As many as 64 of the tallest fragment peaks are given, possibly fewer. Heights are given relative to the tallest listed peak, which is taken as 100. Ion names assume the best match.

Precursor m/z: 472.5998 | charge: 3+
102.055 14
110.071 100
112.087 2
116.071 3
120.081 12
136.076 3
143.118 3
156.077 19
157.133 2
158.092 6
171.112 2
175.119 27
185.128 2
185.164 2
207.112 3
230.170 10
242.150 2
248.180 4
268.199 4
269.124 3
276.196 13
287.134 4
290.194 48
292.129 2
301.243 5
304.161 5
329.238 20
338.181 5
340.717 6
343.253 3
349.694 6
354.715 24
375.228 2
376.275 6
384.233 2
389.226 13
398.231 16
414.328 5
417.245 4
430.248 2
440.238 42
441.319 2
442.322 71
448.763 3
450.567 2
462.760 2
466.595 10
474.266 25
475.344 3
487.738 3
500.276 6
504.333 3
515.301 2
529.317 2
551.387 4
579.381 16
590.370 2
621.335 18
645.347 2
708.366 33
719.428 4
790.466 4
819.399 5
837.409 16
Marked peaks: 175.119 -> y1 +R, 304.161 -> y2 +E, 417.245 -> y3 +I, 474.266 -> y4 +G, 621.335 -> y5 +F, 708.366 -> y6 +S, 837.409 -> y7 +E, 487.738 -> y8²⁺ +H, 329.238 -> b1 +(tmt)-V, 442.322 -> b2 +I, 579.381 -> b3 +H, 290.194 -> b3²⁺, 354.715 -> b4²⁺ +E, 398.231 -> b5²⁺ +S, 500.276 -> b7²⁺ +FG, 158.092 -> y1-NH3, 287.134 -> y2-NH3, 819.399 -> y7-H2O, 389.226 -> b5-H2O²⁺, 462.760 -> b6-H2O²⁺, 301.243 -> a1, 414.328 -> a2, 551.387 -> a3, 466.595 -> p-H2O³⁺, 143.118 -> GI-CO internal, 171.112 -> GI internal, 292.129 -> SFG internal, 102.055 -> imm(E), 110.071 -> imm(H), 112.087 -> imm(R-NH3), 120.081 -> imm(F), 230.170 -> intact tag
Assignment: (tmt)-VIHESFGIER [confident]
Formula: C61[13C]4H103N16[15N]O18
Calculated monoisotopic mass: 1414.7772 Da
Intensity explained: 76%
Bonds covered: 9 of 9
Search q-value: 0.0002
Protein match: Glyceraldehyde-3-phosphate dehydrogenase (gap, A0A6P1ZJK8)
Location: 166-175
Species: Oceanidesulfovibrio marinus
Order not fixed by the main ion series: none

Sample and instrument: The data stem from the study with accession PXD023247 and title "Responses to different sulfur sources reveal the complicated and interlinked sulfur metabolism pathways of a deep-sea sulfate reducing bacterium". Source organism: Oceanidesulfovibrio marinus. Experimental condition: run type: fraction series; strain: CS1; material: cells. Enzyme used for proteolysis: trypsin. Instrument and fragmentation method: Q Exactive Plus, HCD.